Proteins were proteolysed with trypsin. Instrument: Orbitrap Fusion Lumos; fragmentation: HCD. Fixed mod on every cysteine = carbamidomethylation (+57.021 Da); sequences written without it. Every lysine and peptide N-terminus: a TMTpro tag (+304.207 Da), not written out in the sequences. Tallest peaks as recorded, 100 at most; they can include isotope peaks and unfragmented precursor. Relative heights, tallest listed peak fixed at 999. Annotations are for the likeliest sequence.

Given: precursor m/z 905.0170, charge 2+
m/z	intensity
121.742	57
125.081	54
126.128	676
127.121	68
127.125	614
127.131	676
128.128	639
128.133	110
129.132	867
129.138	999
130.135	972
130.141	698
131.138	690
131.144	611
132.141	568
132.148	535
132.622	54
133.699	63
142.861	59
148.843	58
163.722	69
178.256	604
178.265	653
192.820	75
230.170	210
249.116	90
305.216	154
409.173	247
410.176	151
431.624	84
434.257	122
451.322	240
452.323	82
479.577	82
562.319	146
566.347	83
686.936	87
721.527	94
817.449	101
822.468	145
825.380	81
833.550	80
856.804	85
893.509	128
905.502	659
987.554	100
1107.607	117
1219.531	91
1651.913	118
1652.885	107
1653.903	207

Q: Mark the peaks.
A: 129.138 (tag reporter), 130.135 (tag reporter), 129.132 (tag reporter), 130.141 (tag reporter), 131.138 (tag reporter), 127.131 (tag reporter), 126.128 (tag reporter), 128.128 (tag reporter), 127.125 (tag reporter), 131.144 (tag reporter), 132.141 (tag reporter), 132.148 (tag reporter), 451.322 (y1), 305.216 (whole tag), 562.319 (b2), 822.468 (b4), 893.509 (b5), 434.257 (b1), 128.133 (tag reporter), 817.449 (y4), 987.554 (y6), 566.347 (y2), 452.323 (y1 M+1), 127.121 (tag reporter)

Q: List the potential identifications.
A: EQLFAVNHDK (99%)

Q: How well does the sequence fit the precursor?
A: By calculation the m/z is 905.0112, which means an error of +6.4 ppm.